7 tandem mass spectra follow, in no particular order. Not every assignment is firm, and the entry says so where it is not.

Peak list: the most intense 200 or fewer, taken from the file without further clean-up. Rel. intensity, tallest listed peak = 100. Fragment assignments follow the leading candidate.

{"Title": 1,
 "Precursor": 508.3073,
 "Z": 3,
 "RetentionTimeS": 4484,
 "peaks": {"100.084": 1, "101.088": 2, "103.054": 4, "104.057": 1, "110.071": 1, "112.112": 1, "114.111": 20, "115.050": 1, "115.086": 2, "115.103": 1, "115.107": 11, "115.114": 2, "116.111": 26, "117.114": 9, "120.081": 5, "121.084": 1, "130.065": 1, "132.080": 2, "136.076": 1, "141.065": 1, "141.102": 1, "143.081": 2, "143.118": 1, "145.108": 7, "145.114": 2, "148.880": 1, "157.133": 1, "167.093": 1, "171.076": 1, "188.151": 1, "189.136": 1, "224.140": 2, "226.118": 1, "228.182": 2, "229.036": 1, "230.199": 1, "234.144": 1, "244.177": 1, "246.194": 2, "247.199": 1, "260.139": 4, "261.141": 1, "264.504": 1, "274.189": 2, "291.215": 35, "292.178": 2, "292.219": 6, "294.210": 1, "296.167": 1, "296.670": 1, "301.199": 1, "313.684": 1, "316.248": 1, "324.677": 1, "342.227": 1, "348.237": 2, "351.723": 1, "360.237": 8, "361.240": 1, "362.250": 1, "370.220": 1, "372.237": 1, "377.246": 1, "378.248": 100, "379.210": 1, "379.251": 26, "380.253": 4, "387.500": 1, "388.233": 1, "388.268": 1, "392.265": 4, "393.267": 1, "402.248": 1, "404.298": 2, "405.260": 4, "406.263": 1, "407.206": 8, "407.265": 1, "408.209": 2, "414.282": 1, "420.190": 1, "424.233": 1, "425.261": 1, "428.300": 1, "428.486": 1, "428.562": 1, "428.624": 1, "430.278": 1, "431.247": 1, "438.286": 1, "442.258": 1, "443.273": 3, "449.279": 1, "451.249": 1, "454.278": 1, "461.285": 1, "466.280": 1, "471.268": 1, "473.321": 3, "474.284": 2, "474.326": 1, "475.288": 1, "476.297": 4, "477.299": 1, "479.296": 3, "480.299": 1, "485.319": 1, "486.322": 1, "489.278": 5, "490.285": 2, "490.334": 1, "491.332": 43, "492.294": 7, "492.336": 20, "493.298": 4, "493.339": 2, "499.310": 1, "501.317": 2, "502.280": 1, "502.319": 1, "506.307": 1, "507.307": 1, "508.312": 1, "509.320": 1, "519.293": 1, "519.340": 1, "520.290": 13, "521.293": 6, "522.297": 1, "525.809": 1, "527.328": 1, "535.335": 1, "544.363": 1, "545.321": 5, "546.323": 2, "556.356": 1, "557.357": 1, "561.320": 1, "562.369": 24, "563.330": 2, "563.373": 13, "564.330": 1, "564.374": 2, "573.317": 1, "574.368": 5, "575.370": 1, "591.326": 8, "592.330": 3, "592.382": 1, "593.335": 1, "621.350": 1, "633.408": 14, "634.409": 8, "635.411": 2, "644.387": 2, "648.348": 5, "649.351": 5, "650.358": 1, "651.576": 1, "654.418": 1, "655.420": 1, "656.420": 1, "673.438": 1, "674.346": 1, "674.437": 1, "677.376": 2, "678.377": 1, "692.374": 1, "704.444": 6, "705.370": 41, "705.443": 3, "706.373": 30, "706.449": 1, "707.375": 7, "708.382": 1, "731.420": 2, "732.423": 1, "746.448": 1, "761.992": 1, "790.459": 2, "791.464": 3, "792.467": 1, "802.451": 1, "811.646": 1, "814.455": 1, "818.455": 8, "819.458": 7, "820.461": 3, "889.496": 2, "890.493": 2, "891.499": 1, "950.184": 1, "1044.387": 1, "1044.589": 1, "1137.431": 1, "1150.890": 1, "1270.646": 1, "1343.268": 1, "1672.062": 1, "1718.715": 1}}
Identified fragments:
mz,ion
291.215,y1
378.248,y2
491.332,y3
562.369,y4
633.408,y5
704.444,y6
260.139,b1
407.206,b2
520.290,b3
591.326,b4
648.348,b5
705.370,b6
818.455,b7
889.496,b8
274.189,y1-NH3
360.237,y2-H2O
473.321,y3-H2O
544.363,y4-H2O
502.280,b3-H2O
573.317,b4-H2O
379.210,a2
492.294,a3
563.330,a4
677.376,a6
790.459,a7
115.050,int(GG)
115.086,int(AA-CO)
143.081,int(AA)
120.081,immonium F
145.108,intact tag
114.111,reporter ion
115.103,reporter ion
115.107,reporter ion
115.114,reporter ion
116.111,reporter ion
117.114,reporter ion
121.084,immonium F isotope
261.141,b1 isotope
292.219,y1 isotope
361.240,y2-H2O isotope
379.251,y2 isotope
380.253,y2 2nd isotope
408.209,b2 isotope
474.326,y3-H2O isotope
492.336,y3 isotope
493.298,a3 isotope
493.339,y3 2nd isotope
521.293,b3 isotope
522.297,b3 2nd isotope
563.373,y4 isotope
564.330,a4 isotope
564.374,y4 2nd isotope
592.330,b4 isotope
593.335,b4 2nd isotope
634.409,y5 isotope
635.411,y5 2nd isotope
649.351,b5 isotope
650.358,b5 2nd isotope
678.377,a6 isotope
705.443,y6 isotope
706.373,b6 isotope
706.449,y6 2nd isotope
707.375,b6 2nd isotope
708.382,b6 3rd isotope
791.464,a7 isotope
792.467,a7 2nd isotope
819.458,b7 isotope
820.461,b7 2nd isotope
890.493,b8 isotope
891.499,b8 2nd isotope
Candidate sequences:
- [+144.1021]-DFLAGGIAAAISK[+144.1021] with an M+1 precursor	90%

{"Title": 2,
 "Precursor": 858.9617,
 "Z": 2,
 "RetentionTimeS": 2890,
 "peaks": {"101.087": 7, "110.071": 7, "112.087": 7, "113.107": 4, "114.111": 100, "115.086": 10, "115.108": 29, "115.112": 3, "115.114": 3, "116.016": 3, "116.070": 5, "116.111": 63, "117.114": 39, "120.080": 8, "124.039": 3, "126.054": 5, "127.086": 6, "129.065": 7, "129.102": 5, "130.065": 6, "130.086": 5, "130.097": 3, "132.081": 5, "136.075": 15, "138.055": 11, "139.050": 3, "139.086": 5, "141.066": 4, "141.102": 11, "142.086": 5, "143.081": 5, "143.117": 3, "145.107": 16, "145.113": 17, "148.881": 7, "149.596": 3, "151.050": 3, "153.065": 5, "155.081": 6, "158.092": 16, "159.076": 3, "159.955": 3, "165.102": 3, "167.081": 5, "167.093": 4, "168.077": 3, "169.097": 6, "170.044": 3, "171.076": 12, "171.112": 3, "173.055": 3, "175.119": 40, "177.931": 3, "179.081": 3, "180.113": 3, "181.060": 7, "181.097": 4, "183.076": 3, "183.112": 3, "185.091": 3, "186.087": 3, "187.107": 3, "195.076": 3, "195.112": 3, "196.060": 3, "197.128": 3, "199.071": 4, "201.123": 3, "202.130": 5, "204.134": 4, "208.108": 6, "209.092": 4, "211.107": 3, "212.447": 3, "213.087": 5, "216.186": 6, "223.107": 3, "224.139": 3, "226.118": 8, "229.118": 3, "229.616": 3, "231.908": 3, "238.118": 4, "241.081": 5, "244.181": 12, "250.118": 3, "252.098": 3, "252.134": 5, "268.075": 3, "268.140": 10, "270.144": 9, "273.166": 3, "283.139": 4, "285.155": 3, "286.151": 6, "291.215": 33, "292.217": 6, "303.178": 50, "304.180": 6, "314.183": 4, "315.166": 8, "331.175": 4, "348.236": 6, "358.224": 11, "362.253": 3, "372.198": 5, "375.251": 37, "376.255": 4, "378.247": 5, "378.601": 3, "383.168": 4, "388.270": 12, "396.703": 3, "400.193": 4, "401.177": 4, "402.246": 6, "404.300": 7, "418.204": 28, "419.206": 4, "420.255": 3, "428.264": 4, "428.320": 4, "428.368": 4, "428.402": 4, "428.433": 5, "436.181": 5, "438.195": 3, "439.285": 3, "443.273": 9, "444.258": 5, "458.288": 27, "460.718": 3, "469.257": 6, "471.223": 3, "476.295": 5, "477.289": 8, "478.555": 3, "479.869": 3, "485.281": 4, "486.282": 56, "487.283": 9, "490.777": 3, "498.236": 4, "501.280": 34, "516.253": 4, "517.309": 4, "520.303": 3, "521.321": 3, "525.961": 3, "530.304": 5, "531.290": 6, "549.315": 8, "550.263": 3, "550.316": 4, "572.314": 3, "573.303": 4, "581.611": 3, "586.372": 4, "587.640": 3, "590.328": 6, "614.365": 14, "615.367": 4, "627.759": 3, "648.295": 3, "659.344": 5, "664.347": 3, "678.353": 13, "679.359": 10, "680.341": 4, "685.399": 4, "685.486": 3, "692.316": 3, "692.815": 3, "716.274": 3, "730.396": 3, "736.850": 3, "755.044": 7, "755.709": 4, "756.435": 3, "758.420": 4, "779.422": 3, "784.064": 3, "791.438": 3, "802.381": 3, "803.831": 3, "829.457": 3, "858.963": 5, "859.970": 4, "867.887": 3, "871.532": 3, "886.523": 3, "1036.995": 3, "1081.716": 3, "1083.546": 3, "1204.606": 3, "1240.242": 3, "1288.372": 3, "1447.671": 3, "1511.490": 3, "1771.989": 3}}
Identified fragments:
mz,ion
175.119,y1
303.178,y3
418.204,y4
531.290,y5
659.344,y6
758.420,y7
829.457,y8
680.341,y13++
244.181,b1
358.224,b2
486.282,b3
158.092,y1-NH3
286.151,y3-NH3
400.193,y4-H2O
401.177,y4-NH3
469.257,b3-NH3
216.186,a1
458.288,a3
858.963,parent++
573.303,int(PASFAV)
112.087,immonium R-NH3
120.080,immonium F
114.111,reporter ion
115.108,reporter ion
115.112,reporter ion
115.114,reporter ion
116.111,reporter ion
117.114,reporter ion
304.180,y3 isotope
419.206,y4 isotope
487.283,b3 isotope
Candidate sequences:
- [+144.1021]-VNQPASFAVQLN[+0.9840]GAR	99%

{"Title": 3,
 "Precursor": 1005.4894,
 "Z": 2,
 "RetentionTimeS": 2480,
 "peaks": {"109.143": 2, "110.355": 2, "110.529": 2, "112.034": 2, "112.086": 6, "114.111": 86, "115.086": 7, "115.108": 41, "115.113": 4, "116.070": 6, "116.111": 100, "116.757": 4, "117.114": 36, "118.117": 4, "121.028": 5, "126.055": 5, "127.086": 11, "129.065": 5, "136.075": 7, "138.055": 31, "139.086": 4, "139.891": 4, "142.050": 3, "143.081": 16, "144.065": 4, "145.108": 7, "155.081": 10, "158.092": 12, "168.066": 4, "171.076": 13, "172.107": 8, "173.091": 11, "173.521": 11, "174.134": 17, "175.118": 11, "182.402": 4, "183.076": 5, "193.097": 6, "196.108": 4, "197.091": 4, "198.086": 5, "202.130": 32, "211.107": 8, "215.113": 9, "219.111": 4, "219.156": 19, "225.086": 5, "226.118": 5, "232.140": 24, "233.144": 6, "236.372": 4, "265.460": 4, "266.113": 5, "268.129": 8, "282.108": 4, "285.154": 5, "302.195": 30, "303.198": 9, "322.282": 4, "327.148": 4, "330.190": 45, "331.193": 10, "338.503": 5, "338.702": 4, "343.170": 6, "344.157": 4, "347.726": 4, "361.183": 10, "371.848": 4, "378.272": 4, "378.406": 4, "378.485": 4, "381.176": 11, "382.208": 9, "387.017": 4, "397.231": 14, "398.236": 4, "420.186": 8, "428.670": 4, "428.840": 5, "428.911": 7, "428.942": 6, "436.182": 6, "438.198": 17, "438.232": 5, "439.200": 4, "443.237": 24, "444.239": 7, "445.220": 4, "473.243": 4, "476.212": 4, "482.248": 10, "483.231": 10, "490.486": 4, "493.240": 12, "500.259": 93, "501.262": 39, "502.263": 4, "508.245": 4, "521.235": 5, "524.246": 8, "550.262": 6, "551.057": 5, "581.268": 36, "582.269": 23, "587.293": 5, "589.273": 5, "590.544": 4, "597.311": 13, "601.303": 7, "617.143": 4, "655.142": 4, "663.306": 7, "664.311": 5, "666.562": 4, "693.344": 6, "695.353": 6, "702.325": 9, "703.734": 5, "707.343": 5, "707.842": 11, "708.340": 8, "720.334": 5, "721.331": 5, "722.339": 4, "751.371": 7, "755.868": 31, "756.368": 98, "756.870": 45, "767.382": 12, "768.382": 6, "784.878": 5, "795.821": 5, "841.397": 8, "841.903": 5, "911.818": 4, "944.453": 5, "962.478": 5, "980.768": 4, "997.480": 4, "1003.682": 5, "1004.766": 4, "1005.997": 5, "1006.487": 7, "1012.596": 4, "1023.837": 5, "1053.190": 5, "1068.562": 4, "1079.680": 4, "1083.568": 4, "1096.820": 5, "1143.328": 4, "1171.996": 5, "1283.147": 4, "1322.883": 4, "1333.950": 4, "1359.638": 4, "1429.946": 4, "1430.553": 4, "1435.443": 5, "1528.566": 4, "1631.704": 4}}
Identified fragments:
mz,ion
175.118,y1
232.140,y2
361.183,y3
524.246,y4
581.268,y5
751.371,y7
707.343,y14++
755.868,y15++
202.130,b1
330.190,b2
443.237,b3
500.259,b4
597.311,b5
767.382,b7
158.092,y1-NH3
215.113,y2-NH3
343.170,y3-H2O
344.157,y3-NH3
944.453,y9-NH3
482.248,b4-H2O
483.231,b4-NH3
174.134,a1
302.195,a2
127.086,int(GP-CO)
143.081,int(P[+15.9949]G-CO)
155.081,int(GP)
171.076,int(P[+15.9949]G)
211.107,int(PP[+15.9949])
226.118,int(PQ)
268.129,int(P[+15.9949]GP)
381.176,int(P[+15.9949]GPP[+15.9949])
438.198,int(P[+15.9949]GPP[+15.9949]G)
438.232,int(PP[+15.9949]GIG)
493.240,int(PP[+15.9949]GPQ)
550.262,int(PP[+15.9949]GPQG)
112.086,immonium R-NH3
136.075,immonium Y
145.108,intact tag
114.111,reporter ion
115.108,reporter ion
115.113,reporter ion
116.111,reporter ion
117.114,reporter ion
118.117,reporter ion isotope
233.144,y2 isotope
303.198,a2 isotope
331.193,b2 isotope
439.200,int(P[+15.9949]GPP[+15.9949]G) isotope
444.239,b3 isotope
501.262,b4 isotope
502.263,b4 2nd isotope
582.269,y5 isotope
768.382,b7 isotope
Candidate sequences:
- [+144.1021]-GQP[+15.9949]GPP[+15.9949]GPQGPP[+15.9949]GIGYEGR	70%

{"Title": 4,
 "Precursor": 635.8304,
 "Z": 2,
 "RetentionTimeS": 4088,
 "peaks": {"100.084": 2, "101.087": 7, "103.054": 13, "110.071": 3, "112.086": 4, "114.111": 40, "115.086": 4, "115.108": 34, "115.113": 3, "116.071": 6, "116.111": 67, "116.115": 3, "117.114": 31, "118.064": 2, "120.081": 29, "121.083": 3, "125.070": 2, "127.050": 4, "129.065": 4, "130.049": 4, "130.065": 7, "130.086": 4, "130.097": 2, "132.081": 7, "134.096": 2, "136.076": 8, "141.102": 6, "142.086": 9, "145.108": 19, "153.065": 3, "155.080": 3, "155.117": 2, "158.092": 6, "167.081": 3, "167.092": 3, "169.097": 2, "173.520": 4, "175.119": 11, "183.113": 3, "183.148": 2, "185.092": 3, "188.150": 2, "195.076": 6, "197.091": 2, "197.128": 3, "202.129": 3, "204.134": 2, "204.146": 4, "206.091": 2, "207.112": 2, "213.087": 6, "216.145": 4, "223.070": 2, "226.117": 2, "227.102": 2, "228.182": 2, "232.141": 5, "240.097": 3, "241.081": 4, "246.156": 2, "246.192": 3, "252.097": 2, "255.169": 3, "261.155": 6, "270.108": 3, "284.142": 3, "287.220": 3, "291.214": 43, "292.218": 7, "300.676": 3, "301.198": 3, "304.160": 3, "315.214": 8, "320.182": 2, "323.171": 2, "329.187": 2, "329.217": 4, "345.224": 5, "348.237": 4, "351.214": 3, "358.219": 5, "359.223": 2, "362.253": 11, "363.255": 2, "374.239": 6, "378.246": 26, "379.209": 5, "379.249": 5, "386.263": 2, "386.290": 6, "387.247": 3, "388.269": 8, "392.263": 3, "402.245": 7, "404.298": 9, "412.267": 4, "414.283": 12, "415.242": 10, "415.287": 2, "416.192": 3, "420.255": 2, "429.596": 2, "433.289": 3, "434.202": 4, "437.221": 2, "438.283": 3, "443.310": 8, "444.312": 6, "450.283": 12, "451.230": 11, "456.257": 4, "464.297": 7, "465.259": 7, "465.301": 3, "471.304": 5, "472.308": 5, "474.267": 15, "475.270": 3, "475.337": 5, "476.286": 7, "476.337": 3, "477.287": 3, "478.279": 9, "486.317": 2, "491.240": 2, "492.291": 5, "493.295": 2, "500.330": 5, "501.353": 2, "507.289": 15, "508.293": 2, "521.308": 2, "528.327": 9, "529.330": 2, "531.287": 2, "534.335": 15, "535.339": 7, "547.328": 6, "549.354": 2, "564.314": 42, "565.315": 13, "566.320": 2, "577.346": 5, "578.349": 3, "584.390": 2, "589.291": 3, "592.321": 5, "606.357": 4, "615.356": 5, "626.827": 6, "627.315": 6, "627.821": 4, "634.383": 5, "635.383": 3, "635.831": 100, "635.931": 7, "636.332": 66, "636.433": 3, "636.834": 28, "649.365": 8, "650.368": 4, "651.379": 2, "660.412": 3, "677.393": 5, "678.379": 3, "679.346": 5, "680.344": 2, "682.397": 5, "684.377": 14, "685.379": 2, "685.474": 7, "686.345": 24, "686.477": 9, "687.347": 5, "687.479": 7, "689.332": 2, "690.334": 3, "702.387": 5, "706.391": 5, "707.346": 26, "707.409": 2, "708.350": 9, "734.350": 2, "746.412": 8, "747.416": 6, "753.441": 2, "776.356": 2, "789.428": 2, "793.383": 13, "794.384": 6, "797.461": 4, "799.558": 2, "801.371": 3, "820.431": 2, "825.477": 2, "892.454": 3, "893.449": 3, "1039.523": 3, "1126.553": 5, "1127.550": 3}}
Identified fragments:
mz,ion
175.119,y1
304.160,y2
451.230,y3
564.314,y4
679.346,y5
793.383,y6
892.454,y7
1039.523,y8
232.141,b1
379.209,b2
478.279,b3
592.321,b4
707.346,b5
820.431,b6
158.092,y1-NH3
434.202,y3-NH3
776.356,y6-NH3
689.332,b5-H2O
204.146,a1
351.214,a2
450.283,a3
626.827,parent-H2O++
627.315,parent-NH3++
635.831,parent++
112.086,immonium R-NH3
120.081,immonium F
145.108,intact tag
114.111,reporter ion
115.108,reporter ion
115.113,reporter ion
116.111,reporter ion
116.115,reporter ion
117.114,reporter ion
121.083,immonium F isotope
565.315,y4 isotope
566.320,y4 2nd isotope
627.821,parent-NH3++ isotope
636.332,parent++ isotope
636.834,parent++ 2nd isotope
680.344,y5 isotope
708.350,b5 isotope
794.384,y6 isotope
Candidate sequences:
- [+144.1021]-SFVNDIFER	99%

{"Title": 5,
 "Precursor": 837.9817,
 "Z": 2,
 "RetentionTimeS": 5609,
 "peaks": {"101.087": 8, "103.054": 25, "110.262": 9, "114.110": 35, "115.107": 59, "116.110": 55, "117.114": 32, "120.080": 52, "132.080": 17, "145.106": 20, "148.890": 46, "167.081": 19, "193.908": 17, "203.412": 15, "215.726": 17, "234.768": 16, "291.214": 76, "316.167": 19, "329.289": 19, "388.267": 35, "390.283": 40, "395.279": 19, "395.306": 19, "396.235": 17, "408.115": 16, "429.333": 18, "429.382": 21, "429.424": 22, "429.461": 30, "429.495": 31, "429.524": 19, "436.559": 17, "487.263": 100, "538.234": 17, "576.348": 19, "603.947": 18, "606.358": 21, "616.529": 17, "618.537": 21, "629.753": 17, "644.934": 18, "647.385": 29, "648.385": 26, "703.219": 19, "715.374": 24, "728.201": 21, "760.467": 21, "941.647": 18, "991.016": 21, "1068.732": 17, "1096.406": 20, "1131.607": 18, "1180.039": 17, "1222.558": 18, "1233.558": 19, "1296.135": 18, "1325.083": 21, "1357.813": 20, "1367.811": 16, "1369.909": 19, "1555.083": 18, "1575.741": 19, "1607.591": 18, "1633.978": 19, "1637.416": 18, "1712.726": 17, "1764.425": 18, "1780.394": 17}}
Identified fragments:
mz,ion
291.214,y1
390.283,y2
576.348,y3
647.385,y4
760.467,y5
487.263,b3
715.374,b5
114.110,reporter ion
115.107,reporter ion
116.110,reporter ion
117.114,reporter ion
Candidate sequences:
- [+144.1021]-NLDLDSIIAE[+57.0215]VK[+144.1021]	90%

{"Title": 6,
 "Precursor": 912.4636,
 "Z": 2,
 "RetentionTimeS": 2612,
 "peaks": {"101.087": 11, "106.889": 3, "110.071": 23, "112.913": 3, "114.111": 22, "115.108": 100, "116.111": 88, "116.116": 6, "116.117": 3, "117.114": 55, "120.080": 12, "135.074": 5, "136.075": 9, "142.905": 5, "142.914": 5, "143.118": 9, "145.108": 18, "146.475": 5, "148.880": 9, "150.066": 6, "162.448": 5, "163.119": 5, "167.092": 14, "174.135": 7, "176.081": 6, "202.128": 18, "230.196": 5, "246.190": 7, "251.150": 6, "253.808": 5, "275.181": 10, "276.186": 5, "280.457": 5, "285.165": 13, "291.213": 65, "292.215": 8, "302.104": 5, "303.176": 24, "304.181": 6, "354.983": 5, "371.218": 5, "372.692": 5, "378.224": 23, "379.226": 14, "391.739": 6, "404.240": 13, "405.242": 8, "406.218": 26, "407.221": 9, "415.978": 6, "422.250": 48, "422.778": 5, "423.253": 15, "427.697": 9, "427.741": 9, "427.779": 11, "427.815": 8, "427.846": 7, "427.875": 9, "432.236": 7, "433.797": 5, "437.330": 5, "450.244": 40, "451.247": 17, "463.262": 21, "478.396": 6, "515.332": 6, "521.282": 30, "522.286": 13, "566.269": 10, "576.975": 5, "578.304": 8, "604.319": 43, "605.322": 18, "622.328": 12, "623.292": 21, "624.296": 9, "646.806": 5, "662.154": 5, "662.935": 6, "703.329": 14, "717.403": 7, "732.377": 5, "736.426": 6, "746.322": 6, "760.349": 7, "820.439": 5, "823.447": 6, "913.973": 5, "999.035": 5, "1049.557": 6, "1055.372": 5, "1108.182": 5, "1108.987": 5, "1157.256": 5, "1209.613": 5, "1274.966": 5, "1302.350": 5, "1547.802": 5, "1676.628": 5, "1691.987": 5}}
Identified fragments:
mz,ion
291.213,y1
463.262,y2
623.292,y3
760.349,y4
202.128,b1
303.176,b2
450.244,b3
521.282,b4
622.328,b5
285.165,b2-H2O
432.236,b3-H2O
604.319,b5-H2O
717.403,b6-H2O
174.135,a1
275.181,a2
422.250,a3
251.150,int(LH)
110.071,immonium H
120.080,immonium F
145.108,intact tag
114.111,reporter ion
115.108,reporter ion
116.111,reporter ion
116.116,reporter ion
116.117,reporter ion
117.114,reporter ion
292.215,y1 isotope
304.181,b2 isotope
423.253,a3 isotope
451.247,b3 isotope
522.286,b4 isotope
605.322,b5-H2O isotope
624.296,y3 isotope
Candidate sequences:
- [+144.1021]-GTFATLSELHC[+57.0215]D[+57.0215]K[+144.1021]	45%
- [+144.1021]-GTFATLSELH[+57.0215]C[+57.0215]DK[+144.1021]	15%
- [+144.1021]-GTFATLSE[+57.0215]LHC[+57.0215]DK[+144.1021]	15%
Too few site-determining ions to place the modification firmly.

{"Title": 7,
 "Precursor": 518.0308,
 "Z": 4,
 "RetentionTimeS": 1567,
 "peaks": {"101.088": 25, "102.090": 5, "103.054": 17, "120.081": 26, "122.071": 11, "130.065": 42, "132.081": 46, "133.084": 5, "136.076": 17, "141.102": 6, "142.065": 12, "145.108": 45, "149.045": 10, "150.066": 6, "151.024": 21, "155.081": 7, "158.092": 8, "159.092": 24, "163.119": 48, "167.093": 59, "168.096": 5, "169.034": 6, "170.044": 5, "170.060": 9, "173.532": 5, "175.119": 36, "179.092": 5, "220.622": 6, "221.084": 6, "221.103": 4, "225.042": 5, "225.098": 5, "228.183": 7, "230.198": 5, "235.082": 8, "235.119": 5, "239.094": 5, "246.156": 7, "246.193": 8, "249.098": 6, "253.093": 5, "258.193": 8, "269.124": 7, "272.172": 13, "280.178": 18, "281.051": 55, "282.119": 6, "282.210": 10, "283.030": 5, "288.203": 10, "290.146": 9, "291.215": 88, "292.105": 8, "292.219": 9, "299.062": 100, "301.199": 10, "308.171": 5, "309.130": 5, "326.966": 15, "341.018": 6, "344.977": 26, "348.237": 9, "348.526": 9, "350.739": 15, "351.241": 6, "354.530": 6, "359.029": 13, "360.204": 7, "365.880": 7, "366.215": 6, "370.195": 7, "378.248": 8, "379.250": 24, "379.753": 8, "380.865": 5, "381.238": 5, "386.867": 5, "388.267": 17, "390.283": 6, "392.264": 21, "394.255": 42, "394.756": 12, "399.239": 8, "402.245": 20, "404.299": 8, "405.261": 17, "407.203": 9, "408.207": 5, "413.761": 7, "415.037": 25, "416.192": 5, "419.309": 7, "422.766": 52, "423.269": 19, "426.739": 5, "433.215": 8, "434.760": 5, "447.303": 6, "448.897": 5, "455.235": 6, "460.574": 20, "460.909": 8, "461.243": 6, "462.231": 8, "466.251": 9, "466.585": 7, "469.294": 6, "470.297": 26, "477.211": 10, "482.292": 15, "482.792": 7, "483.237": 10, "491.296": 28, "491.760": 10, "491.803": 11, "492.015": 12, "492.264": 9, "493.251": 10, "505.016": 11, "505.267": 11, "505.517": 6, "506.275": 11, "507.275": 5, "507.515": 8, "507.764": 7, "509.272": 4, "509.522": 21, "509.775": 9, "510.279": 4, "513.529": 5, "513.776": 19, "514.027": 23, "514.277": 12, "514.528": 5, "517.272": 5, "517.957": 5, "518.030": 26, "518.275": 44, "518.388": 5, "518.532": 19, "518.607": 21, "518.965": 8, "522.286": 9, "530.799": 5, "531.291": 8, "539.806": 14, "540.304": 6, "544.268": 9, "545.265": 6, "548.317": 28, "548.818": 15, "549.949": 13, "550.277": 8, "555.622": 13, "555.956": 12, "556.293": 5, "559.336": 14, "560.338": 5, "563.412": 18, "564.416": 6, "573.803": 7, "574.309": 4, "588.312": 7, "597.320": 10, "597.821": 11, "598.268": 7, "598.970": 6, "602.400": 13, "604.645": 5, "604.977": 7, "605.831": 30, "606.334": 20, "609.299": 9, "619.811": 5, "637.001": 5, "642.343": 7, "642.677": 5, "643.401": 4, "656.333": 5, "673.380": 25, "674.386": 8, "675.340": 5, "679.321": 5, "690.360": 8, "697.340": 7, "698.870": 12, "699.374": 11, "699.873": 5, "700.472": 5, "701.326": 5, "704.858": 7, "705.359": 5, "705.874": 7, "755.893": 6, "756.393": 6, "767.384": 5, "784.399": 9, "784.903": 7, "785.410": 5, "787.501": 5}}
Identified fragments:
mz,ion
291.215,y1
563.412,y2
282.210,y2++
379.250,y3++
422.766,y4++
491.296,y5++
548.317,y6++
365.880,y6+++
605.831,y7++
698.870,y8++
466.251,y8+++
755.893,y9++
784.399,y10++
555.622,y11+++
604.645,y12+++
258.193,b1
405.261,b2
559.336,b4
673.380,b5
413.761,y4-H2O++
482.292,y5-H2O++
539.806,y6-NH3++
597.320,y7-NH3++
690.360,y8-NH3++
230.198,a1
513.529,parent-H2O++++
513.776,parent-NH3++++
518.030,parent++++
269.124,int(PGN)
416.192,int(FPGN)
120.081,immonium F
159.092,immonium W
145.108,intact tag
292.219,y1 isotope
366.215,y6+++ isotope
379.753,y3++ isotope
423.269,y4++ isotope
466.585,y8+++ isotope
482.792,y5-H2O++ isotope
514.027,parent-NH3++++ isotope
514.277,parent-NH3++++ 2nd isotope
514.528,parent-NH3++++ 3rd isotope
540.304,y6-NH3++ isotope
548.818,y6++ isotope
555.956,y11+++ isotope
556.293,y11+++ 2nd isotope
560.338,b4 isotope
564.416,y2 isotope
597.821,y7-NH3++ isotope
604.977,y12+++ isotope
606.334,y7++ isotope
674.386,b5 isotope
699.374,y8++ isotope
699.873,y8++ 2nd isotope
756.393,y9++ isotope
784.903,y10++ isotope
785.410,y10++ 2nd isotope
Candidate sequences:
- [+144.1021]-IFPGNWDNHSH[+57.0215]K[+144.1021]K[+144.1021]	40%
- [+144.1021]-IFPGNWDNH[+57.0215]SHK[+144.1021]K[+144.1021]	35%
Too few site-determining ions to place the modification firmly.

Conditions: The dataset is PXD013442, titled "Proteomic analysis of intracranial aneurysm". Taxonomy: Homo sapiens. Protease used: trypsin. Precursors were fragmented using HCD; instrument: LTQ Orbitrap.